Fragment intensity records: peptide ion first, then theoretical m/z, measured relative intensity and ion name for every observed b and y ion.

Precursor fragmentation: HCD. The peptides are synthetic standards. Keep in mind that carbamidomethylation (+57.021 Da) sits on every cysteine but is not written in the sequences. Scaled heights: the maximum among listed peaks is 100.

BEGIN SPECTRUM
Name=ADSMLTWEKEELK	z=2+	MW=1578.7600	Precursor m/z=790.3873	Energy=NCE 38
[147.113,32] "y1+",
[187.071,37] "b2+",
[260.197,22] "y2+",
[274.103,100] "b3+",
[389.239,8] "y3+",
[405.144,9] "b4+",
[481.253,3] "y7++",
[518.282,20] "y4+",
[531.777,4] "y8++",
[588.319,2] "y9++",
[619.276,3] "b6+",
[646.377,29] "y5+",
[653.839,1] "y10++",
[697.355,2] "y11++",
[775.420,21] "y6+",
[805.355,1] "b7+",
[961.499,22] "y7+",
[1062.547,27] "y8+",
[1175.631,12] "y9+",
[1191.535,3] "b10+",
[1306.671,1] "y10+",
[1320.578,2] "b11+",
[1393.703,1] "y11+"
END SPECTRUM

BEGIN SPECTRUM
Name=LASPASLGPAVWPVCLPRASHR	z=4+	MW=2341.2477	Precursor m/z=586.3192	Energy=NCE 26
[175.119,2] "y1+",
[185.128,6] "b2+",
[272.160,4] "b3+",
[369.213,1] "b4+",
[398.217,10] "y10+++",
[440.250,1] "b5+",
[460.244,9] "y11+++",
[498.761,2] "y8++",
[527.282,2] "b6+",
[548.296,3] "y9++",
[549.296,8] "y14+++",
[568.303,1] "y15+++",
[596.822,100] "y10++",
[626.348,1] "y5+",
[640.366,2] "b7+",
[689.862,41] "y11++",
[691.039,5] "y19+++",
[697.388,5] "b8+",
[720.049,3] "y20+++",
[739.396,11] "y12++",
[774.914,4] "y13++",
[794.441,1] "b9+",
[823.441,6] "y14++",
[851.952,4] "y15++",
[865.478,6] "b10+",
[908.494,1] "y16++",
[952.010,1] "y17++",
[964.546,9] "b11+",
[987.528,1] "y18++",
[1150.625,1] "b12+"
END SPECTRUM

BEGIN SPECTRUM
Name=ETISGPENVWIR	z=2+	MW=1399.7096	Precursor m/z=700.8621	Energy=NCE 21
[175.119,29] "y1+",
[231.098,22] "b2+",
[288.203,21] "y2+",
[344.182,21] "b3+",
[431.214,25] "b4+",
[457.248,14] "y7++",
[474.282,58] "y3+",
[485.759,16] "y8++",
[488.235,9] "b5+",
[529.275,40] "y9++",
[573.351,14] "y4+",
[585.288,1] "b6+",
[585.817,51] "y10++",
[636.341,5] "y11++",
[687.394,12] "y5+",
[714.330,1] "b7+",
[816.436,3] "y6+",
[828.373,3] "b8+",
[913.489,74] "y7+",
[927.442,9] "b9+",
[970.510,86] "y8+",
[1057.542,100] "y9+",
[1113.521,2] "b10+",
[1170.627,12] "y10+",
[1226.605,3] "b11+"
END SPECTRUM

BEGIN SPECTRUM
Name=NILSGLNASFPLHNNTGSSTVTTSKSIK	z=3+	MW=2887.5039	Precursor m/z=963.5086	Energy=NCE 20
[147.113,5] "y1+",
[228.134,73] "b2+",
[341.218,52] "b3+",
[428.250,18] "b4+",
[485.272,7] "b5+",
[598.356,16] "b6+",
[712.399,7] "b7+",
[783.436,12] "b8+",
[831.426,5] "y16++",
[870.468,10] "b9+",
[936.495,71] "y18++",
[1010.029,23] "y19++",
[1017.536,8] "b10+",
[1053.545,35] "y20++",
[1089.063,32] "y21++",
[1146.085,67] "y22++",
[1195.653,4] "y12+",
[1202.627,22] "y23++",
[1231.138,56] "y24++",
[1274.654,100] "y25++",
[1331.196,86] "y26++"
END SPECTRUM

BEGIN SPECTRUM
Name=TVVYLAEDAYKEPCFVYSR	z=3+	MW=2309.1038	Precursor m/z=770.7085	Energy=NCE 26
[175.119,2] "y1+",
[201.123,100] "b2+",
[262.151,2] "y2+",
[300.192,40] "b3+",
[425.214,8] "y3+",
[463.255,12] "b4+",
[464.721,16] "y7++",
[524.283,4] "y4+",
[529.242,1] "y8++",
[576.339,5] "b5+",
[593.290,7] "y9++",
[647.376,2] "b6+",
[671.351,6] "y5+",
[674.821,6] "y10++",
[710.340,7] "y11++",
[767.853,13] "y12++",
[776.419,1] "b7+",
[831.382,3] "y6+",
[832.375,24] "y13++",
[867.893,59] "y14++",
[891.446,1] "b8+",
[924.435,49] "y15++",
[928.435,31] "y7+",
[962.483,3] "b9+",
[1005.967,61] "y16++",
[1055.501,86] "y17++",
[1057.477,13] "y8+",
[1105.035,1] "y18++",
[1185.572,6] "y9+",
[1348.635,3] "y10+",
[1382.684,3] "b12+",
[1419.673,2] "y11+",
[1534.699,1] "y12+"
END SPECTRUM